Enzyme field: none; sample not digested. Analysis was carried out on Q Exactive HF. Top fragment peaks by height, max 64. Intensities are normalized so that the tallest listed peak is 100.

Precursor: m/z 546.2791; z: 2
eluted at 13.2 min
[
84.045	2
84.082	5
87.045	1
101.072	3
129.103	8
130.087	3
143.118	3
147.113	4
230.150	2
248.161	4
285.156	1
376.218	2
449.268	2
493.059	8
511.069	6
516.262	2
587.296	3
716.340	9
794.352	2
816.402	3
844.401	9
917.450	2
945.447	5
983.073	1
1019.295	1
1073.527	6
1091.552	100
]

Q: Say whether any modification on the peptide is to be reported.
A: No modifications to list.

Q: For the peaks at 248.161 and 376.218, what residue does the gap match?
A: Gap: 128.057 | Match: glutamine (Q) | Residue mass: 128.059

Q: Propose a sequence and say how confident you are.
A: RVMEAEQTK (high)

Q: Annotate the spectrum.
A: Imm-E-H2O 84.05, Imm-K-NH3 84.08, Imm-Q 101.07, y1-H2O 129.10, y1-NH3 130.09, y1 147.11, y2-H2O 230.15, y2 248.16, y3 376.22, b4 516.26, b5 587.30, b6 716.34, a7 816.40, b7 844.40, y8-H2O 917.45, b8 945.45, prec 1091.55

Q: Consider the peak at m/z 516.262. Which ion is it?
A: The identity of the m/z 516.262 peak is b4: the first 4 residues (RVME), charge 1+.

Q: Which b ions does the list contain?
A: b4, b5, b6, b7 and b8.

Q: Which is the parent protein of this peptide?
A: SH3 domain-binding protein 5 (SH3BP5, O60239), residues 165 to 173.

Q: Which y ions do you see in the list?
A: y1, y2 and y3.